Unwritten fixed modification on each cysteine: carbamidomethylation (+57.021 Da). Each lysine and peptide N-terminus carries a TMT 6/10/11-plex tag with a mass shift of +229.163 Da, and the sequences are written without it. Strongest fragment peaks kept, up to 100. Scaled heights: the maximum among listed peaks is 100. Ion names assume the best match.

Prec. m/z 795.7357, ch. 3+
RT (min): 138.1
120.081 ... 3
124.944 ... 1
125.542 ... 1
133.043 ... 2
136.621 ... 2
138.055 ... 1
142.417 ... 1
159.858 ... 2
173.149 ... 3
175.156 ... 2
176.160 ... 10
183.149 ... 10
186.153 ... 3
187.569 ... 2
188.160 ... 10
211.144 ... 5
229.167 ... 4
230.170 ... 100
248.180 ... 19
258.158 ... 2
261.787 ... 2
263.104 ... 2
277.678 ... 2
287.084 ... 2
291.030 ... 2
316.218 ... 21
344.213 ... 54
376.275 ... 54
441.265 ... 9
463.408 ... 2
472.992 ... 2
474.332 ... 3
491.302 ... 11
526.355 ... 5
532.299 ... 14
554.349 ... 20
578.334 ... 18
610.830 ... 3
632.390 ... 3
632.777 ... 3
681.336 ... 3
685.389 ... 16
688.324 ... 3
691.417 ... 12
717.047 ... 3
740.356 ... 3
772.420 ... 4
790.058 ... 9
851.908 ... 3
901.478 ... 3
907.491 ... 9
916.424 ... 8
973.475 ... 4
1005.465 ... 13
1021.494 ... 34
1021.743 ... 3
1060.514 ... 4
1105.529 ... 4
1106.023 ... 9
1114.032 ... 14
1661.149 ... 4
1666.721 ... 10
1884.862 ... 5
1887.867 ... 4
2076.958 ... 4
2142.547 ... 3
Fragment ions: {"376.275": "y1 +K", "491.302": "y2 +D", "578.334": "y3 +S", "691.417": "y4 +L", "907.491": "y6 +SE", "532.299": "y7++ +R", "916.424": "y13++", "1021.494": "y15++ +PI", "681.336": "y15+++", "344.213": "b1 +N", "441.265": "b2 +P", "554.349": "b3 +I", "685.389": "b4 +M", "772.420": "b5 +S", "1060.514": "b7 +QC", "1005.465": "b15++", "316.218": "a1", "526.355": "a3", "790.058": "parent-NH3+++", "183.149": "internal PI-CO", "211.144": "internal PI", "263.104": "internal FD", "120.081": "immonium F", "133.043": "immonium C(cam)", "230.170": "intact tag"}
Proposed peptides:
#1 NPIMSQCFDRSELSDK (near certain)
Chemical formula: C95[13C]8H167N25[15N]2O33S2; Error: -0.7 ppm; Cleavages seen: 12 of 15; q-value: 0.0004; Protein match: Unconventional myosin-Ic (MYO1C, O00159); Residues: 579-594; Order taken from the database: Q6-C7, F8-D9, S11-E12

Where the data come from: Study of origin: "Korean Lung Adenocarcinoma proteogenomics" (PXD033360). The sample is from Homo sapiens. Sample conditions: material: lung tissue; clinical group: never-smoker lung adenocarcinoma without EGFR or ALK alteration; extract: tryptic peptides, high-pH reversed-phase fraction, global proteome; fraction: 18. Digestion was done with trypsin. Mass spectrometer: Q Exactive. Fragmentation method: HCD.